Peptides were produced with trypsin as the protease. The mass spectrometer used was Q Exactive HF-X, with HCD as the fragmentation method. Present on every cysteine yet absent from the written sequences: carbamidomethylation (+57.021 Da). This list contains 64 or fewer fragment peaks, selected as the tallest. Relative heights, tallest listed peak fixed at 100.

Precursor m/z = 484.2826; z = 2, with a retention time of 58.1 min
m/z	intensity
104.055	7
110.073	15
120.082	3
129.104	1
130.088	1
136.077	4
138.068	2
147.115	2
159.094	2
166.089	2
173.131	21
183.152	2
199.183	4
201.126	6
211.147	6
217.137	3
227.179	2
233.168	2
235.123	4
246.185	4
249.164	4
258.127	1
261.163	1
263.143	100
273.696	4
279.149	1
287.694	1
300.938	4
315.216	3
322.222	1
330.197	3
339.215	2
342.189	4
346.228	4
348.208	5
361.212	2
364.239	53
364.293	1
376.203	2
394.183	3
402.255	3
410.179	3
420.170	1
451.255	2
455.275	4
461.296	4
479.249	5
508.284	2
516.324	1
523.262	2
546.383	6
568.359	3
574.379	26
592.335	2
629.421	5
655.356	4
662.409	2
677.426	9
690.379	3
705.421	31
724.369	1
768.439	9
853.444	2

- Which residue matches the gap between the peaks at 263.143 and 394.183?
  The distance between the peaks is 131.040, which fits the residue mass of methionine (M), 131.040.

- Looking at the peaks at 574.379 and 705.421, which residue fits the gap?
  They sit 131.042 apart, and that matches methionine (M) (residue mass 131.040).

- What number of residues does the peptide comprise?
  8 residues.

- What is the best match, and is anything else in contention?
  1. LLHPIMPF (prob. 98%)

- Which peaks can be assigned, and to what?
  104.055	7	immonium M
110.073	15	immonium H
120.082	3	immonium F
129.104	1	unassigned
130.088	1	unassigned
136.077	4	unassigned
138.068	2	unassigned
147.115	2	unassigned
159.094	2	unassigned
166.089	2	y(1)
173.131	21	unassigned
183.152	2	internal-PI-28
199.183	4	a(2)
201.126	6	unassigned
211.147	6	internal-PI
217.137	3	unassigned
227.179	2	b(2)
233.168	2	unassigned
235.123	4	internal-HP
246.185	4	unassigned
249.164	4	unassigned
258.127	1	unassigned
261.163	1	unassigned
263.143	100	y(2)
273.696	4	unassigned
279.149	1	unassigned
287.694	1	b(5)^2
300.938	4	unassigned
315.216	3	unassigned
322.222	1	unassigned
330.197	3	unassigned
339.215	2	unassigned
342.189	4	internal-PIM
346.228	4	b(3)-18
348.208	5	internal-LHP
361.212	2	unassigned
364.239	53	b(3)
364.293	1	unassigned
376.203	2	unassigned
394.183	3	y(3)
402.255	3	unassigned
410.179	3	unassigned
420.170	1	unassigned
451.255	2	unassigned
455.275	4	unassigned
461.296	4	b(4)
479.249	5	internal-HPIM
508.284	2	unassigned
516.324	1	unassigned
523.262	2	unassigned
546.383	6	a(5)
568.359	3	unassigned
574.379	26	b(5)
592.335	2	unassigned
629.421	5	unassigned
655.356	4	unassigned
662.409	2	unassigned
677.426	9	a(6)
690.379	3	unassigned
705.421	31	b(6)
724.369	1	unassigned
768.439	9	unassigned
853.444	2	unassigned

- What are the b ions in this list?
  b2, b3, b4, b5 and b6.

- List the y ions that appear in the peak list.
  y1, y2 and y3.